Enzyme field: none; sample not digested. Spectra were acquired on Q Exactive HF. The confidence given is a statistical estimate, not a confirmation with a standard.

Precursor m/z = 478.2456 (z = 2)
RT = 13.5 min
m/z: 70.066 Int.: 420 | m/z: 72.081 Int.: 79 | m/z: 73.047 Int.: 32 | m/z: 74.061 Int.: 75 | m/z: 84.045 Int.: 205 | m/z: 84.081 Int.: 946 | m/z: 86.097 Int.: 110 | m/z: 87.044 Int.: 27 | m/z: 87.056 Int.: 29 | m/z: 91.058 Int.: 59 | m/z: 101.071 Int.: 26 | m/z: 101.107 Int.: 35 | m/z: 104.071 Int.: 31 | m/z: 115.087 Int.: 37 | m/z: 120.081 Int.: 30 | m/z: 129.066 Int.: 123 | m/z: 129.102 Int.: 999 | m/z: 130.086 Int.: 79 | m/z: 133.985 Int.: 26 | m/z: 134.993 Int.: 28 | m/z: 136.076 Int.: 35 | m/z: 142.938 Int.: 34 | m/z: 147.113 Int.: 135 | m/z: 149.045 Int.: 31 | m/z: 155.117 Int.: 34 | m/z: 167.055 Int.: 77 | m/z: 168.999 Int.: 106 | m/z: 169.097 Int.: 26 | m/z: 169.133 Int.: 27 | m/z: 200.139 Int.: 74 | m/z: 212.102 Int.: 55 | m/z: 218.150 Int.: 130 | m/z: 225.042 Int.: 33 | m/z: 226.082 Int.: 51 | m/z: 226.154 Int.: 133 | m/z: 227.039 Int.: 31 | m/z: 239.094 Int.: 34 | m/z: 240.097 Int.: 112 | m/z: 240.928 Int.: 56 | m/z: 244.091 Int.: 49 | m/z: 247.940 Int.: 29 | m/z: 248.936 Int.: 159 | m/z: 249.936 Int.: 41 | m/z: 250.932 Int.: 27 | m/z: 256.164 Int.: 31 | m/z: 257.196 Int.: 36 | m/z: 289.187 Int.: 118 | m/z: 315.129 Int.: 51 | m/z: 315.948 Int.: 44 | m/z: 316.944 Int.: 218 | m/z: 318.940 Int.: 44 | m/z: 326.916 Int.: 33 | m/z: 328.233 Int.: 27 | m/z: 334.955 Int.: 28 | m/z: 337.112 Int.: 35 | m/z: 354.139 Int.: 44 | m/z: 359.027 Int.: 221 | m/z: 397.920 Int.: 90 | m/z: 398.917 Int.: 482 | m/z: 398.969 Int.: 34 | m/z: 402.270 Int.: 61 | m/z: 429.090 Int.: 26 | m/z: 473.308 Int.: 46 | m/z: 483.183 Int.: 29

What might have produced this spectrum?
(pyro)-QQNEALAAK
Reliability: 99%
Lower-ranked matches: nothing close

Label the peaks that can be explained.
147.113 y1 +K; 218.150 y2 +A; 289.187 y3 +A; 402.270 y4 +L; 473.308 y5 +A; 240.097 b2 +(pyro)-QQ; 354.139 b3 +N; 483.183 b4 +E; 129.102 y1-H2O; 130.086 y1-NH3; 200.139 y2-H2O; 337.112 b3-NH3; 84.045 a1; 212.102 a2; 84.081 K-NH3 immonium; 86.097 L/I immonium; 87.056 N immonium; 101.071 Q immonium; 101.107 K immonium